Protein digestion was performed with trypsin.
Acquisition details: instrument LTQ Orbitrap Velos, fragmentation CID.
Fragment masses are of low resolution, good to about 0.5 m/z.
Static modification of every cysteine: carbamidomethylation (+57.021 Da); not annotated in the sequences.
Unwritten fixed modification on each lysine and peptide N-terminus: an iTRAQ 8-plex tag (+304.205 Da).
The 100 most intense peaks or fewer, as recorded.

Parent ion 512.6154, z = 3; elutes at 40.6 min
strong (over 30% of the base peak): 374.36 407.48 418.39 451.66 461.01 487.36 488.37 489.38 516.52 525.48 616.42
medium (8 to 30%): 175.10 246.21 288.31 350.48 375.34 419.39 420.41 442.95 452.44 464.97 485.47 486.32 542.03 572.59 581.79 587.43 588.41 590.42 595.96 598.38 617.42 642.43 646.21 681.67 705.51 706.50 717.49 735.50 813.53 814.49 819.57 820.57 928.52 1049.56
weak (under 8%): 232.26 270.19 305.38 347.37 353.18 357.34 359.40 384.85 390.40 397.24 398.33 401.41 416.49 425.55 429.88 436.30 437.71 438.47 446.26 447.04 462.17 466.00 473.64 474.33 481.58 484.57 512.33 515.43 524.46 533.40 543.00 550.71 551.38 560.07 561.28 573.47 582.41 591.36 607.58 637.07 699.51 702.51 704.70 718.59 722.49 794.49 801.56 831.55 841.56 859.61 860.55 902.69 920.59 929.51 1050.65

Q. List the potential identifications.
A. LATDNTELQAR
Match probability: 99%

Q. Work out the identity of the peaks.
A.
  175.10 y1
  246.21 y2
  359.40 y6++
  374.36 y3
  375.34 y3 M+1
  390.40 a1
  407.48 y7-H2O++
  416.49 y7++
  418.39 b1
  419.39 b1 M+1
  461.01 b6++
  464.97 y8-H2O++
  487.36 y4
  488.37 y4 M+1
  489.38 b2
  516.52 b7-H2O++
  524.46 y9++
  525.48 b7++
  581.79 b8++
  590.42 b3
  591.36 b3 M+1
  598.38 y5-H2O
  616.42 y5
  617.42 y5 M+1
  646.21 b9++
  681.67 b10++
  705.51 b4
  706.50 b4 M+1
  717.49 y6
  801.56 b5-H2O
  813.53 y7-H2O
  819.57 b5
  820.57 b5 M+1
  831.55 y7
  920.59 b6
  928.52 y8-H2O
  1049.56 b7
  1050.65 b7 M+1

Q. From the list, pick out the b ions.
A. b1, b2, b3, b4, b5, b6, b7, b8, b9 and b10.